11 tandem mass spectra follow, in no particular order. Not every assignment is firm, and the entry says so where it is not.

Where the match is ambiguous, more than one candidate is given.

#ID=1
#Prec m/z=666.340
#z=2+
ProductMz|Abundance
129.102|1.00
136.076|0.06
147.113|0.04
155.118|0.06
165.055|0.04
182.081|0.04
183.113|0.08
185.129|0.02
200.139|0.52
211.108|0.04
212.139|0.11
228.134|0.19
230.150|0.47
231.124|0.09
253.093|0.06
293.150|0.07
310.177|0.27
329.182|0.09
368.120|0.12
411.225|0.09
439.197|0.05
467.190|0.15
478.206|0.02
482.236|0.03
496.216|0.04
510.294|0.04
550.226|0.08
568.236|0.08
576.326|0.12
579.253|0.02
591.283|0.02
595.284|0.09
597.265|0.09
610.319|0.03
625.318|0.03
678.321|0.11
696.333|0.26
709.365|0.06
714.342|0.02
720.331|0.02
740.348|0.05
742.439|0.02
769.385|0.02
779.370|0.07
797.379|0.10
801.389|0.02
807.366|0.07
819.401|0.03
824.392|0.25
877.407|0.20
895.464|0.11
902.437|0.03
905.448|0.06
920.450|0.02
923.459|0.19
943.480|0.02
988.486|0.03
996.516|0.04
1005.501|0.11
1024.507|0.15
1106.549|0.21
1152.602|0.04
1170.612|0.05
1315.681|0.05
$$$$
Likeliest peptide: unassigned
Measured neutral mass: 1330.665 Da

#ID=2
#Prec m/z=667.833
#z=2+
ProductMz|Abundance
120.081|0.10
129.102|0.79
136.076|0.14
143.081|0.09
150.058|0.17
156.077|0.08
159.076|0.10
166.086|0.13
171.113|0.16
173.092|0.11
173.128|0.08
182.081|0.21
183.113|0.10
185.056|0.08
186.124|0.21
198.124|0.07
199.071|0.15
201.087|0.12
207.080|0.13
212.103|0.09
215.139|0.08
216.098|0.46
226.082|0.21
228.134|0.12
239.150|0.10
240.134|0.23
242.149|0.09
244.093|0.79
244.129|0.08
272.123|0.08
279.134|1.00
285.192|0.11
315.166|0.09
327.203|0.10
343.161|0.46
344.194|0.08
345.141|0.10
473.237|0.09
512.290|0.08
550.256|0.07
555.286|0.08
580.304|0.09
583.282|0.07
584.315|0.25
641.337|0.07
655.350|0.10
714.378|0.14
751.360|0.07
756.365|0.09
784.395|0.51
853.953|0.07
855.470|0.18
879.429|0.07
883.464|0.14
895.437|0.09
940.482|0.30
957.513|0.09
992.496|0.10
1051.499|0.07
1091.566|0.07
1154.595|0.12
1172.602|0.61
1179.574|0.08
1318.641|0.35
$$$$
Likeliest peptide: NEVLQKSQEPY 95%
Calculated mass: 1333.6514 Da; Cleavages seen: 6 of 10; Source protein: J domain-containing protein (dnj-16, C1P627); Location: 367-377; Species: Caenorhabditis elegans; Measured neutral mass: 1333.651 Da
Matched peaks: 279.13 -> y2, 244.09 -> b2, 216.10 -> a2, 343.16 -> b3, 182.08 -> y1, 226.08 -> b2-18, 136.08 -> imm(Y), 345.14 -> internal-SQE, 992.50 -> y8, 473.24 -> internal-KSQE, 315.17 -> a3, 344.19 -> internal-QKS, 1091.57 -> y9, 751.36 -> y6, 879.43 -> y7

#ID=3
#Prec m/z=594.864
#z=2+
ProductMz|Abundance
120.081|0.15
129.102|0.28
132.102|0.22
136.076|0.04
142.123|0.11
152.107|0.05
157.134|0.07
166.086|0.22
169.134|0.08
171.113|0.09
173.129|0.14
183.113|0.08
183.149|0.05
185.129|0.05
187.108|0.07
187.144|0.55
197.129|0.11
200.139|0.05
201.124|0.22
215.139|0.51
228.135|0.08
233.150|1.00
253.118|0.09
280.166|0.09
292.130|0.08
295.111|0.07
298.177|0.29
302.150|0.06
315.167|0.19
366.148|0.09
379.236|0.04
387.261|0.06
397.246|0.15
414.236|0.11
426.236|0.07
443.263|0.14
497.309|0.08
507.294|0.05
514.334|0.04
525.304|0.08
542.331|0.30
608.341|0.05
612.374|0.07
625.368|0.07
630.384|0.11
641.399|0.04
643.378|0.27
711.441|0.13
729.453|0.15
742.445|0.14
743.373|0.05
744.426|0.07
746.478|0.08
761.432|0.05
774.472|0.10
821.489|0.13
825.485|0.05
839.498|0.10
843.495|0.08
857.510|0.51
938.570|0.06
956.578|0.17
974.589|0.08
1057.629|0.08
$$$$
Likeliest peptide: LTTVKSVQVTL 99%
Calculated mass: 1187.7125 Da; Cleavages seen: 7 of 10; Source protein: Erlin (erl-1, A3QMC6); Location: 54-64; Species: Caenorhabditis elegans; Measured neutral mass: 1187.713 Da
Matched peaks: 233.15 -> y2, 187.14 -> a2, 857.51 -> b8, 215.14 -> b2, 298.18 -> b3-18, 201.12 -> internal-TV, 132.10 -> y1, 315.17 -> internal-SVQ, 956.58 -> b9, 397.25 -> b4-18, 729.45 -> b7, 173.13 -> internal-TV-28, 443.26 -> internal-KSVQ, 711.44 -> b7-18, 197.13 -> b2-18, 630.38 -> b6, 414.24 -> internal-SVQV, 774.47 -> y7, 839.50 -> b8-18, 974.59 -> y9, 228.14 -> internal-VQ, 183.11 -> internal-TV-18, 1057.63 -> b10, 612.37 -> b6-18, 187.11 -> internal-SV, 938.57 -> b9-18, 200.14 -> internal-VQ-28

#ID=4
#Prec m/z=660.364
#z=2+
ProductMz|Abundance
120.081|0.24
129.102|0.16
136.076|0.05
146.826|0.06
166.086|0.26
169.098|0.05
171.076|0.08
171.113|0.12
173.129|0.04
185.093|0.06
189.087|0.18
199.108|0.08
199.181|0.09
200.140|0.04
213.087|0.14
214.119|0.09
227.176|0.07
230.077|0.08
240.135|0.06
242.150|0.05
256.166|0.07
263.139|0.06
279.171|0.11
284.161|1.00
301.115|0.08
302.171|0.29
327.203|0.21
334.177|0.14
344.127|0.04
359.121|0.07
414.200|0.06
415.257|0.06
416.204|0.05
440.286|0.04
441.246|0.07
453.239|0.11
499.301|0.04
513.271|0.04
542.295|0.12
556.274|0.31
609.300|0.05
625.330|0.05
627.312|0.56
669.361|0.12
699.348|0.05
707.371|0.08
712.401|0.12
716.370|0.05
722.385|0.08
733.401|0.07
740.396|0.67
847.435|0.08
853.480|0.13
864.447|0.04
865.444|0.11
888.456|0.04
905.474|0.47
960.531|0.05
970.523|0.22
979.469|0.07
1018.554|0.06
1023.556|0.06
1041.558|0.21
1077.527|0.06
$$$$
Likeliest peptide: unidentified
Measured neutral mass: 1318.713 Da

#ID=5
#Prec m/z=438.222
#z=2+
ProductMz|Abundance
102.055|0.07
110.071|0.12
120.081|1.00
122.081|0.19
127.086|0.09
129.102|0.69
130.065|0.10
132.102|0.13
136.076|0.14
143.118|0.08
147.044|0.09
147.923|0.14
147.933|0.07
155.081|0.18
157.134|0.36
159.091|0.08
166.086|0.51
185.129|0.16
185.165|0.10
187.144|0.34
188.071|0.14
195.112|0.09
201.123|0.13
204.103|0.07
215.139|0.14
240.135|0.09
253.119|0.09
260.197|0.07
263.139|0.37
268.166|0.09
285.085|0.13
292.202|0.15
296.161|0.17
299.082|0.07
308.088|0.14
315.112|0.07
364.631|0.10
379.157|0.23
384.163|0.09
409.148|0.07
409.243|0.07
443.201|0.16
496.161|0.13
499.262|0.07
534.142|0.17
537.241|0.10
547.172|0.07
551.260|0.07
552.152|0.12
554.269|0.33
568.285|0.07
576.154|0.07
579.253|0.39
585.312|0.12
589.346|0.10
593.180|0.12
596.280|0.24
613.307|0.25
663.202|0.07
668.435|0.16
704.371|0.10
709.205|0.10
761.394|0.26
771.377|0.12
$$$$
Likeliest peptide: NGDRLGPF 98%
Calculated mass: 874.4297 Da; Cleavages seen: 6 of 7; Source protein: Histone deacetylase 1 (hda-1, O17695); Location: 271-278; Species: Caenorhabditis elegans; Measured neutral mass: 874.429 Da
Matched peaks: 120.08 -> imm(F), 166.09 -> y1, 263.14 -> y2, 761.39 -> y7, 613.31 -> b6, 596.28 -> b6-17, 443.20 -> b4, 585.31 -> a6, 704.37 -> y6, 589.35 -> y5, 268.17 -> internal-LGP

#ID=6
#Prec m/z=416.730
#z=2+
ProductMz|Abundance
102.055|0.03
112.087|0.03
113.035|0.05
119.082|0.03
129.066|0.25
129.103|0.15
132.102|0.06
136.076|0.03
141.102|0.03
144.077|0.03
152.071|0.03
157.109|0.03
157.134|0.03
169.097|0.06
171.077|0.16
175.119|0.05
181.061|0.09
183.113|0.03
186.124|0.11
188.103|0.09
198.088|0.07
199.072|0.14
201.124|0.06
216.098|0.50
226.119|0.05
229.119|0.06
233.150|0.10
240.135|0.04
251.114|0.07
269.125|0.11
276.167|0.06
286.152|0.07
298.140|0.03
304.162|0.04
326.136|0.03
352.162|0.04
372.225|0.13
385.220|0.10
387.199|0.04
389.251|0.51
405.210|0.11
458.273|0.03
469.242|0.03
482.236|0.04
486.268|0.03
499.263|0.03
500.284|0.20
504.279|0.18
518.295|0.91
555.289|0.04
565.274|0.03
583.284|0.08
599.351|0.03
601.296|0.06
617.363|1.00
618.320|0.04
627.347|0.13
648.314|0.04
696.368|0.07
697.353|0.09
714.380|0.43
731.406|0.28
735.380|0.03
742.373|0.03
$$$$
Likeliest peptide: TNVERTL 99%
Calculated mass: 831.4450 Da; Cleavages seen: 6 of 6; Source protein: Vitellogenin-6 (vit-6, P18948); Location: 182-188; Species: Caenorhabditis elegans; Measured neutral mass: 831.445 Da
Matched peaks: 617.36 -> y5, 518.30 -> y4, 389.25 -> y3, 216.10 -> b2, 714.38 -> y6-17, 731.41 -> y6, 500.28 -> y4-18, 199.07 -> b2-17, 372.23 -> y3-17, 385.22 -> internal-VER, 233.15 -> y2, 188.10 -> a2, 583.28 -> b5-17, 286.15 -> internal-ER, 198.09 -> b2-18, 229.12 -> internal-VE, 201.12 -> internal-VE-28, 132.10 -> y1, 387.20 -> internal-ERT, 486.27 -> internal-VERT, 298.14 -> b3-17, 112.09 -> imm(R-17), 102.06 -> imm(E), 499.26 -> internal-NVER, 599.35 -> y5-18

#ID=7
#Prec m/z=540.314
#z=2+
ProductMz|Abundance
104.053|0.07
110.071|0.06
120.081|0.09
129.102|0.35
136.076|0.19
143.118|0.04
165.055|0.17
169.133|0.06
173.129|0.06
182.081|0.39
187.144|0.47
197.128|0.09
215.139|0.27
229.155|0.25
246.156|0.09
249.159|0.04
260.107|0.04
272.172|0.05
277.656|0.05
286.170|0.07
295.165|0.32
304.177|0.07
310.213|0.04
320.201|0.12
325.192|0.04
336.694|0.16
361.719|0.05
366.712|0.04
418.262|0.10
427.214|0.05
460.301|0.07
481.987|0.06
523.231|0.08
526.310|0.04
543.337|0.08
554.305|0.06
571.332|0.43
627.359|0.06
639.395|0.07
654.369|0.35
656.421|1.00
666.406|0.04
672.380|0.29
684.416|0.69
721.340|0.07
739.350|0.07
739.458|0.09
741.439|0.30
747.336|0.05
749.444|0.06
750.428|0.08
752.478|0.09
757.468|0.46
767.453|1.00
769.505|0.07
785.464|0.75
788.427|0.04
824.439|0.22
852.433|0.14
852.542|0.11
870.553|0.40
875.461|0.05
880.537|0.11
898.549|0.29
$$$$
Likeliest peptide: KRGTQITLY 85%; or another sequence or form 15%
Calculated mass: 1078.6135 Da; Cleavages seen: 4 of 8; Source protein: Endoplasmin homolog (enpl-1, Q22235); Location: 230-238; Species: Caenorhabditis elegans; Measured neutral mass: 1078.613 Da
Matched peaks: 656.42 -> a6, 767.45 -> b7-18, 785.46 -> b7, 684.42 -> b6, 757.47 -> a7, 571.33 -> b5, 870.55 -> a8, 182.08 -> y1, 295.17 -> y2, 898.55 -> b8, 136.08 -> imm(Y), 880.54 -> b8-18, 543.34 -> a5, 286.17 -> b5^2, 554.31 -> b5-17, 277.66 -> b5-17^2, 666.41 -> b6-18

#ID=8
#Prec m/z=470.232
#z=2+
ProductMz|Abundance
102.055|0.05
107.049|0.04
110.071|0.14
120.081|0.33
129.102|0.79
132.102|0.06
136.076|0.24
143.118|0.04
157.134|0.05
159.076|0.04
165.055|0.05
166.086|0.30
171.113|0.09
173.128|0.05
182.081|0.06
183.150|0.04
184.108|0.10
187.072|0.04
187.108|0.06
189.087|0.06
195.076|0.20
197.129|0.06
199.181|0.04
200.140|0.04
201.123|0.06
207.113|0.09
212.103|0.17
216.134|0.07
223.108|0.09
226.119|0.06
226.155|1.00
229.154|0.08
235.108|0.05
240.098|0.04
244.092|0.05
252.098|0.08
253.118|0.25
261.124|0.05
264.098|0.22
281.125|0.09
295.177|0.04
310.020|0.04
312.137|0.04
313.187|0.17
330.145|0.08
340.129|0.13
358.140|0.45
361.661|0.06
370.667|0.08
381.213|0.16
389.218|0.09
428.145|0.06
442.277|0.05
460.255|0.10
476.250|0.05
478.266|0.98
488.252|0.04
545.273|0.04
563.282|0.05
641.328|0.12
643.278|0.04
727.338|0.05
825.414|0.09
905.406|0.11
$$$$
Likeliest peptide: NPSYPKSF 99%
Calculated mass: 938.4498 Da; Cleavages seen: 7 of 7; Source protein: C-type LECtin (clec-63, O45444); Location: 360-367; Species: Caenorhabditis elegans; Measured neutral mass: 938.449 Da
Matched peaks: 478.27 -> y4, 120.08 -> imm(F), 166.09 -> y1, 253.12 -> y2, 136.08 -> imm(Y), 195.08 -> b2-17, 212.10 -> b2, 313.19 -> internal-PKS, 381.21 -> y3, 641.33 -> y5, 184.11 -> a2, 460.26 -> y4-18, 281.13 -> b3-18, 825.41 -> y7, 389.22 -> internal-YPK, 235.11 -> y2-18, 476.25 -> internal-SYPK, 295.18 -> internal-PKS-18

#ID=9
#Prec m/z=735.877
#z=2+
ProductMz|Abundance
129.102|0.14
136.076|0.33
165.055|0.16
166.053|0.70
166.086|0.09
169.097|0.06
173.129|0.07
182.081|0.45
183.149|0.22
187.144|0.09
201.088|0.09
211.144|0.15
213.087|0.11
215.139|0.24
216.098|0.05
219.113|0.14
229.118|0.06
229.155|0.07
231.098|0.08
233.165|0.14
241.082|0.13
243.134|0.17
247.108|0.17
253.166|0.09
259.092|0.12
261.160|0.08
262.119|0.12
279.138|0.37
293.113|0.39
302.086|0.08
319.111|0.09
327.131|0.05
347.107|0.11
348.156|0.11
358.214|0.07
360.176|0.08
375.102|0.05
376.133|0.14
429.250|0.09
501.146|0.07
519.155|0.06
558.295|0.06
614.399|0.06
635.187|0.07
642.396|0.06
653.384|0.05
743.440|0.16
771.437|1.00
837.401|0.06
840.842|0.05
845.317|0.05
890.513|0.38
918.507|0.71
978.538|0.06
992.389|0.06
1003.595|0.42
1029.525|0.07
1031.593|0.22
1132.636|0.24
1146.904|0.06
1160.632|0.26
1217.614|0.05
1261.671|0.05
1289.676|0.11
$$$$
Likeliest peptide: LRTSLAEFIEEY 98%
Calculated mass: 1469.7402 Da; Cleavages seen: 6 of 11; Source protein: Ribosome biogenesis protein WDR12 homolog (wdr-12, P91343); Location: 80-91; Species: Caenorhabditis elegans; Measured neutral mass: 1469.739 Da
Matched peaks: 771.44 -> b7, 918.51 -> b8, 182.08 -> y1, 1003.60 -> a9, 293.11 -> y2-18, 890.51 -> a8, 136.08 -> imm(Y), 1160.63 -> b10, 1132.64 -> a10, 1031.59 -> b9, 743.44 -> a7, 348.16 -> internal-AEF, 1289.68 -> b11, 253.17 -> b2-17, 642.40 -> b6, 614.40 -> a6

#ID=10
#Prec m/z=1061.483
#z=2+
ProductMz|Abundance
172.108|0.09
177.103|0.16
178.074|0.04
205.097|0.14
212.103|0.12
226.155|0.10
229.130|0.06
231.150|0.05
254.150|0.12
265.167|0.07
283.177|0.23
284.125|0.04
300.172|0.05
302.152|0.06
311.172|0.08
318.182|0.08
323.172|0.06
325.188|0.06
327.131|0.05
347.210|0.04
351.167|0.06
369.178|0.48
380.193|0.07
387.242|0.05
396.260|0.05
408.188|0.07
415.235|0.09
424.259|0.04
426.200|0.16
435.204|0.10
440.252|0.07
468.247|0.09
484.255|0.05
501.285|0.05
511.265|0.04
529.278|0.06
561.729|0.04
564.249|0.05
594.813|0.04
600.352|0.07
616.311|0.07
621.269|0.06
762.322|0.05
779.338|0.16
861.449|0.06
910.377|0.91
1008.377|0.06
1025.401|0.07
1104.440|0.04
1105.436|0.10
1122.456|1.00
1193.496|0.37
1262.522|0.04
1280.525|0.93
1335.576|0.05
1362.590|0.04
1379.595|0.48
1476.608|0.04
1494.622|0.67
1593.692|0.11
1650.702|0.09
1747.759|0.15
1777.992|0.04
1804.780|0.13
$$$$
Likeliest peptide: no confident match
Measured neutral mass: 2120.951 Da

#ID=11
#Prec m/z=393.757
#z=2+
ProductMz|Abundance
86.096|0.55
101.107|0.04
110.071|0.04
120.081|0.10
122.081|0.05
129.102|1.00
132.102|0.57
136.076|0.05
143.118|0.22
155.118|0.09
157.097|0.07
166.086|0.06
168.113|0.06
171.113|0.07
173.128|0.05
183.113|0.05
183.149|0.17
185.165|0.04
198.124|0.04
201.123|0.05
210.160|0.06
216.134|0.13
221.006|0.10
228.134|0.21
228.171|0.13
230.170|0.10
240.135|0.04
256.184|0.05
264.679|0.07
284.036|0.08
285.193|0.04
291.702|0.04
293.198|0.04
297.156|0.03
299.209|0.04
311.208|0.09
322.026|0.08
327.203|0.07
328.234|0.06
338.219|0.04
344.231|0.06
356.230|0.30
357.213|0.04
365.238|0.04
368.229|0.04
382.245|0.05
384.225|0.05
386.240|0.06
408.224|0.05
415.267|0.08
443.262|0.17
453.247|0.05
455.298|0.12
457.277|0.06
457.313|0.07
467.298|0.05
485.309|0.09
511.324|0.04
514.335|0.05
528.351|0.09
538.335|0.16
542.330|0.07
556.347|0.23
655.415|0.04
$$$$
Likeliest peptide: LSKGVAVL 85%; or another sequence or form 15%
Calculated mass: 785.5011 Da; Cleavages seen: 5 of 7; Measured neutral mass: 785.499 Da
Matched peaks: 132.10 -> y1, 86.10 -> imm(L/I), 356.23 -> internal-KGVA, 556.35 -> b6, 228.13 -> internal-GVA, 538.34 -> b6-18, 528.35 -> a6, 311.21 -> b3-18, 485.31 -> b5, 457.31 -> a5, 327.20 -> internal-GVAV, 386.24 -> b4, 173.13 -> a2, 201.12 -> b2, 467.30 -> b5-18, 183.11 -> b2-18, 101.11 -> imm(K), 368.23 -> b4-18, 655.42 -> b7, 285.19 -> internal-KGV

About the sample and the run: Organism of origin: Caenorhabditis elegans. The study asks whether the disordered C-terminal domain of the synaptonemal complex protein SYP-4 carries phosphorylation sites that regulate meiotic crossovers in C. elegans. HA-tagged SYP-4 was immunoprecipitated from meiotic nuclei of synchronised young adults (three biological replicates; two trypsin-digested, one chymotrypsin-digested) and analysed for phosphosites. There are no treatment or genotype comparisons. Digested with chymotrypsin.